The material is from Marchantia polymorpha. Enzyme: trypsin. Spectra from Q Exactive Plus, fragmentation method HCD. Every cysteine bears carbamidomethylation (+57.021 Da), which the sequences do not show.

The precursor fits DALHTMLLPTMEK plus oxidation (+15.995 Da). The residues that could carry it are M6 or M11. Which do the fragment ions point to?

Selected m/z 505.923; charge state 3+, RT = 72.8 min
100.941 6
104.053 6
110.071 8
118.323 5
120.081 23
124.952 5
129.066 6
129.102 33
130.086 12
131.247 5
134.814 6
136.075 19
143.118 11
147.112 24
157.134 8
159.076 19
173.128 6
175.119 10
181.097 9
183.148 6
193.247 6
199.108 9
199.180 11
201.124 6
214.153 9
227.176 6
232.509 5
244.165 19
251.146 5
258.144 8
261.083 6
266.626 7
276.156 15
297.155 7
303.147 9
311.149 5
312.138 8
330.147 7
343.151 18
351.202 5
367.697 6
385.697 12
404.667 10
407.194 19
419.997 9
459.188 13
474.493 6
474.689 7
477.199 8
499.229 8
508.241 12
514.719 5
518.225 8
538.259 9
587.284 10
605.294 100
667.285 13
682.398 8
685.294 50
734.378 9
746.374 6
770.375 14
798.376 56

Putting the modification on M6 matches y5 at 605.294, b6 at 685.294 and b7 at 798.376; putting it on M11 does not. The modification is placed on M6, which gives DALHTM[Oxidation]LLPTMEK.

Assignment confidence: 0.99
Fragment matches: 147.112 -> y1, 276.156 -> y2, 407.194 -> y3, 508.241 -> y4, 605.294 -> y5, 303.147 -> y5 2+, 538.259 -> b5, 685.294 -> b6, 343.151 -> b6 2+, 798.376 -> b7, 129.102 -> y1-H2O, 130.086 -> y1-NH3, 258.144 -> y2-H2O, 587.284 -> y5-H2O, 667.285 -> b6-H2O, 734.378 -> b7-CH4SO, 159.076 -> a2, 181.097 -> internal PT-H2O, 199.108 -> internal PT, 199.180 -> internal LL-CO, 227.176 -> internal LL, 312.138 -> internal PTM-H2O, 330.147 -> internal PTM, 459.188 -> internal PTME, 499.229 -> internal LHTM[Oxidation], 104.053 -> M immonium, 110.071 -> H immonium